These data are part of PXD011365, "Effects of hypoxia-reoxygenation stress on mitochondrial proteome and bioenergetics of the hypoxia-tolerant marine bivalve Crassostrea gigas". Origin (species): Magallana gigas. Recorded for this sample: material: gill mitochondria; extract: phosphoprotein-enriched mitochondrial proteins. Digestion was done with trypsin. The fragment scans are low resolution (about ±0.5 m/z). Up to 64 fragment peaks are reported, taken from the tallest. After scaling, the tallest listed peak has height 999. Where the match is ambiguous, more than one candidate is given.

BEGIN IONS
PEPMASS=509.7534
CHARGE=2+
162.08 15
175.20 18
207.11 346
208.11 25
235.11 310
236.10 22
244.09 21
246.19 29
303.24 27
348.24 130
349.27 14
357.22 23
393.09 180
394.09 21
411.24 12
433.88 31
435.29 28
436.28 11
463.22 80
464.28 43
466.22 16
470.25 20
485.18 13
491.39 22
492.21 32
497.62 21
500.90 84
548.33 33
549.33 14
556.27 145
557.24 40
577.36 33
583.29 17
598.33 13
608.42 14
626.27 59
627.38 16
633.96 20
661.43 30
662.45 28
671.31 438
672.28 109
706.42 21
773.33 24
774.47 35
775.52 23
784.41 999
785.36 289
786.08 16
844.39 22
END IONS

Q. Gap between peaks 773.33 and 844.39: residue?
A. The distance between the peaks is 71.06, which fits the residue mass of alanine (A), 71.04.

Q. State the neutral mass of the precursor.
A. In daltons, 1017.492, from (m/z − 1.00728) × 2.

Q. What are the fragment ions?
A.
a2 207.11
b2 235.11
y2 246.19
b3 348.24
y3 393.09
y3 iso1 394.09
a4 435.29
b4 463.22
precursor-H2O++ 500.90
y4 556.27
y4 iso1 557.24
b5 626.27
b5 iso1 627.38
y5 671.31
y5 iso1 672.28
b6 773.33
y6 784.41
y6 iso1 785.36
b7 844.39

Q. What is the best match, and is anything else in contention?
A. SFLDYFAR
Est. probability: 0.99

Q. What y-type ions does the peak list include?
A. y2, y3, y4, y5 and y6.

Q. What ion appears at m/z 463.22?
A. It is b4 at m/z 463.22: the first 4 residues (SFLD), charge 1+.